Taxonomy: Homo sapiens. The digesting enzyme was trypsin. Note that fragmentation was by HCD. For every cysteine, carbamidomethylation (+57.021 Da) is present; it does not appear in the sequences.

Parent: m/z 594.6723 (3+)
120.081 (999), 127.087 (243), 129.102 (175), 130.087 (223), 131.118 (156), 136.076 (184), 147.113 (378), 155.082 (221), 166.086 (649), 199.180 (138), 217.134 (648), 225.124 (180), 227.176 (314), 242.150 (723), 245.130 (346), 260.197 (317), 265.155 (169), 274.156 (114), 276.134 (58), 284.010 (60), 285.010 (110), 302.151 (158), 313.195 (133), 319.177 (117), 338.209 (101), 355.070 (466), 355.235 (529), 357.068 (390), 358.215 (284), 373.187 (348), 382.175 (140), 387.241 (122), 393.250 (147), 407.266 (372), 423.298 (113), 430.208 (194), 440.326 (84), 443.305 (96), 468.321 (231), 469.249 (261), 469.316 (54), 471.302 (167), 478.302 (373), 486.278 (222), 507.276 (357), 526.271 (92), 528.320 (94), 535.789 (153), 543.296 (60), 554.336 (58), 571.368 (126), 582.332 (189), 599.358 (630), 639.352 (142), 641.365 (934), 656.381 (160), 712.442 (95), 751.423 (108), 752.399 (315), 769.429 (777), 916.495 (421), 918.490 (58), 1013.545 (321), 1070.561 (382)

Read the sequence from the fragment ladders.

The precursor at m/z 594.6723 with charge 3+ has a neutral mass of 1780.995 Da.

y ions: C-terminus first, starting mass water plus a proton (19.018):
y1 147.113: +128.095 = K
y2 260.197: +113.084 = L/I
y3 407.266: +147.069 = F
y4 478.302: +71.036 = A
y5 641.365: +163.063 = Y
y6 769.429: +128.064 = Q
y7 916.495: +147.066 = F
y8 1013.545: +97.050 = P
y9 1070.561: +57.016 = G
Last y -> MH+ (whole peptide): 711.44 = a gap, not read here

b ions in order from the N-terminus, measured from a proton (1.007):
b2 242.150: +241.143 = a gap consistent with L/I + Q
b3 355.235: +113.085 = L/I
b4 468.321: +113.086 = L/I
b5 599.358: +131.037 = M
b6 712.442: +113.084 = L/I

Reading, N- to C-terminus: <241.143>LLMLGPFQYAFLK (unresolved stretches are given as masses). L is written for L/I.

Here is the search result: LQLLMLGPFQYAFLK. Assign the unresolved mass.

The gap of 241.143 is LQ, calculated 241.143.
Total: 1780.995 Da calculated, 1780.995 Da from the precursor.

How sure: near certain, 99%
Annotated peaks: 120.081 [imm(F)], 127.087 [int(GP-28)], 129.102 [y1-18], 130.087 [y1-17], 136.076 [imm(Y)], 147.113 [y1], 155.082 [int(GP)], 199.180 [int(LL-28)], 225.124 [b2-17], 227.176 [int(LL)], 242.150 [b2], 245.130 [int(LM)], 260.197 [y2], 276.134 [int(FQ)], 302.151 [int(MLG)], 338.209 [b3-17], 355.235 [b3], 358.215 [int(LLM)], 373.187 [int(PFQ)], 382.175 [int(YAF)], 407.266 [y3], 430.208 [int(GPFQ)], 440.326 [a4], 468.321 [b4], 471.302 [int(LLML)], 478.302 [y4], 486.278 [int(QLLM)], 507.276 [y8(2+)], 535.789 [y9(2+)], 582.332 [b5-17], 599.358 [b5], 641.365 [y5], 712.442 [b6], 752.399 [y6-17], 769.429 [y6], 916.495 [y7], 1013.545 [y8], 1070.561 [y9]